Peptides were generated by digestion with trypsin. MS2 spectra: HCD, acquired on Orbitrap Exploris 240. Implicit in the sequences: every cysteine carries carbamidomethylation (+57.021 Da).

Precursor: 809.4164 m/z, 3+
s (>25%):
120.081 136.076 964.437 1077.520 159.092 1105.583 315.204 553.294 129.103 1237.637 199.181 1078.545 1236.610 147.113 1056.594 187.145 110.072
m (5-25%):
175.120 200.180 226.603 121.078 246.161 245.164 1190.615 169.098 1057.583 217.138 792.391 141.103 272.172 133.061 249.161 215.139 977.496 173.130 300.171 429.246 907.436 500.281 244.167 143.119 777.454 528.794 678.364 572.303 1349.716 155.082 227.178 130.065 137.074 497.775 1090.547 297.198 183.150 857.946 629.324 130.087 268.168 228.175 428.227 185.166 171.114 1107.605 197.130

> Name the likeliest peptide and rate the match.
LWQIHVAEQMILGDYEANPAK
Assignment confidence: 0.99
Could also be: none close

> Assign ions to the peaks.
Imm-H 110.07; y1-H2O 129.10; y1-NH3 130.09; Imm-Y 136.08; internal PA-CO 141.10; internal VA-CO 143.12; y1 147.11; Imm-W 159.09; internal PA 169.10; internal VA 171.11; internal IL-CO 199.18; internal IL 227.18; a2 272.17; b2 300.17; y3 315.20; b3 428.23; y4 429.25; y5 500.28; b9^2 553.29; y6 629.32; b5 678.36; b6 777.45; y7 792.39; y9 964.44; y10 1077.52; b9 1105.58; y11 1190.62; b10 1236.61; b11 1349.72

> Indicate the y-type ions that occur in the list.
y1, y3, y4, y5, y6, y7, y9, y10 and y11.

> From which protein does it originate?
Protein PLASTID TRANSCRIPTIONALLY ACTIVE 10 (PTAC10, F4JF21), residues 404 to 424 (not unique: other genes encoding it, 1).

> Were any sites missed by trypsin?
Count: 0.

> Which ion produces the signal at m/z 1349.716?
At m/z 1349.716: b11, corresponding to the first 11 residues (LWQIHVAEQMI), charge 1+.